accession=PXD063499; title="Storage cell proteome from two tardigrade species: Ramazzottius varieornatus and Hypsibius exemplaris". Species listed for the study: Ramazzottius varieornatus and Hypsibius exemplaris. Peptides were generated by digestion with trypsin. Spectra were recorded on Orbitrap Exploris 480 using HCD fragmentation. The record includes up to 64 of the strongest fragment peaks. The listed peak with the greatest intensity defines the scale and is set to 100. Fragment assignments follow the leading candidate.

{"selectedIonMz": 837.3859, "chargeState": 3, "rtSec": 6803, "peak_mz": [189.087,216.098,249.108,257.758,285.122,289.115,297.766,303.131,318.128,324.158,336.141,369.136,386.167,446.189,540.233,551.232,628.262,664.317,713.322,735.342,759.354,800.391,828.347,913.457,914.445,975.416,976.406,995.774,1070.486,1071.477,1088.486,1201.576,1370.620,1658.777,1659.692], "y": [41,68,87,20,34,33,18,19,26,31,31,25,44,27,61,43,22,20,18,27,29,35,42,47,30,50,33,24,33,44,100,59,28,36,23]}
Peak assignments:
  249.108 y(2) +TE
  336.141 y(3) +S
  551.232 y(5) +SQ
  664.317 y(6) +I
  735.342 y(7) +A
  289.115 b(3) +SSN
  386.167 b(4) +P
  713.322 b(7) +PET
  828.347 b(8) +D
  975.416 b(9) +F
  1088.486 b(10) +L
  1201.576 b(11) +I
  318.128 y(3)-18
  446.189 y(4)-18
  369.136 b(4)-17
  1070.486 b(10)-18
  1071.477 b(10)-17
  1659.692 b(16)-17
  189.087 ST internal
  216.098 SQ internal
  285.122 SQS-18 internal
  303.131 SQS internal
  324.158 PPE internal
  540.233 PPETD internal
Putative peptide: SSNPPETDFLIGDTDSVAISQSTE (99%)
PTMs: none
Theoretical neutral mass: 2509.1344 Da
Matched intensity: 75%
Backbone bonds with an ion: 12 of 23
Source protein: TEP1-F (RvY_13322, A0A1D1VMF5)
Residues: 1489-1512
Measured neutral mass: 2509.136 Da
Order taken from the database: S1-N3, P5-T7, G12-V17, S20-Q21, T23-E24